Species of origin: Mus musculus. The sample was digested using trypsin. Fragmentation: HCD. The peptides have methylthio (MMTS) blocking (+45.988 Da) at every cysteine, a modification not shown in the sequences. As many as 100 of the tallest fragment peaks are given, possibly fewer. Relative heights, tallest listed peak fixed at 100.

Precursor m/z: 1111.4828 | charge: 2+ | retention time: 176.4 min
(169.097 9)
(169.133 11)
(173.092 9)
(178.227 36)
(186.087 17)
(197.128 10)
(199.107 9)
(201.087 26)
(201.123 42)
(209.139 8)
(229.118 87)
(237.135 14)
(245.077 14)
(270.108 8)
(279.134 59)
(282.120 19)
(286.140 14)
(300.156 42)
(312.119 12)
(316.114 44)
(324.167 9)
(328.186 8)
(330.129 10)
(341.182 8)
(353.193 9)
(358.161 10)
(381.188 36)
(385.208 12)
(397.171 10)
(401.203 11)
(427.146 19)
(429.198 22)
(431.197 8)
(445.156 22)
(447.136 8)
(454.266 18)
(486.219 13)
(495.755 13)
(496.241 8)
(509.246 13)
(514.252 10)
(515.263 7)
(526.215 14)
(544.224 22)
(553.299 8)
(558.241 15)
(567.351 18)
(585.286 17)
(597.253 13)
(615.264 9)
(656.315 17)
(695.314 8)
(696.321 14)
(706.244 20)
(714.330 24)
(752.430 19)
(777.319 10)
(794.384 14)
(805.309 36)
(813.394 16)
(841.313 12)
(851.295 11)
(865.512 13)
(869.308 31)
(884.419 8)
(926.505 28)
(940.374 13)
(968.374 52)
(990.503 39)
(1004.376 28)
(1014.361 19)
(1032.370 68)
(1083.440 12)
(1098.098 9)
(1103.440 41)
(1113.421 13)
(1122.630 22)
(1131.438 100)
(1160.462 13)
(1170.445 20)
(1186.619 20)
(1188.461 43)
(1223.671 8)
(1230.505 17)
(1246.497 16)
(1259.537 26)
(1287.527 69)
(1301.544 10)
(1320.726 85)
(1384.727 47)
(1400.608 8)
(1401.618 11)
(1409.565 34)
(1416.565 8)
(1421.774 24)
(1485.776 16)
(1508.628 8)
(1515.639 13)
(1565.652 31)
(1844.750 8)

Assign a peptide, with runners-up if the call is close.
VEAEDLGVYYCFQGSHVPY
Confidence in the match: 99%

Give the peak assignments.
b2 229.118; y2 279.134; internal AED 316.114; a2 201.123; b3 300.156; internal GSHV 381.188; y11 1409.565; y13 1565.652; b7 714.330; b4 429.198; b5 544.224; internal EAED 445.156; internal GSH 282.120; y10 1246.497; b8 813.394; internal DLG 286.140; b7-H2O 696.321; b5-H2O 526.215; y9 1083.440; internal DLGV 385.208; internal EAE-H2O 312.119; a4 401.203; internal EAE 330.129; internal EDL 358.161; internal SHV 324.167; b16 1844.750; y12 1508.628; y4 515.263

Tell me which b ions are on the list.
b2, b3, b4, b5, b7, b8 and b16.

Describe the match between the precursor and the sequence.
The expected m/z is 1111.4821, making the error +0.6 ppm.

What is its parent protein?
Anti-HIV fusion peptide monocolonal anitbody light chain vFP7.03 (A0A2S0DFH2), residues 83 to 101 (other genes whose proteins hold it: 5).